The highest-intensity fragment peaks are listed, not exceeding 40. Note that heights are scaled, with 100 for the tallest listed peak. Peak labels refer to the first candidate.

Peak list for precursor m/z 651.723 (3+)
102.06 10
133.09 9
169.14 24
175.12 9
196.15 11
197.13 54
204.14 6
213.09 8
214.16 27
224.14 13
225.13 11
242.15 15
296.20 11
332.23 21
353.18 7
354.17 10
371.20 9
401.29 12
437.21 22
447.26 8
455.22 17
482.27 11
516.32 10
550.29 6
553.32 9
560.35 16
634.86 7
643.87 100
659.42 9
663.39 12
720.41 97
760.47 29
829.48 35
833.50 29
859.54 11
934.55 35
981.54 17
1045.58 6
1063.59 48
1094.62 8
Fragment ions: 102.06 [immonium E]; 169.14 [a2+]; 197.13 [b2+]; 204.14 [y1+]; 296.20 [b3+]; 332.23 [y2+]; 447.26 [y3+]; 553.32 [y15+++]; 560.35 [y4+]; 659.42 [y5+]; 760.47 [y6+]; 829.48 [y15++]; 859.54 [y7+]; 981.54 [b10+]; 1094.62 [b11+]
Likeliest peptide: VPVPTGSLTELVTVLDKK(+57.02)
Certainty: 0.55
Alternative assignments: VPVPTGSLTELVTVLDK(+57.02)K, 0.20
The site of the modification is ambiguous.

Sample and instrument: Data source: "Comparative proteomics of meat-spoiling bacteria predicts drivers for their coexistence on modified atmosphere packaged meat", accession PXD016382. Sample details: material: bacterial cells; medium: meat simulation medium; time: exponential growth phase. The proteins had been digested by trypsin. Instrument: Q Exactive HF-X (fragmentation by HCD).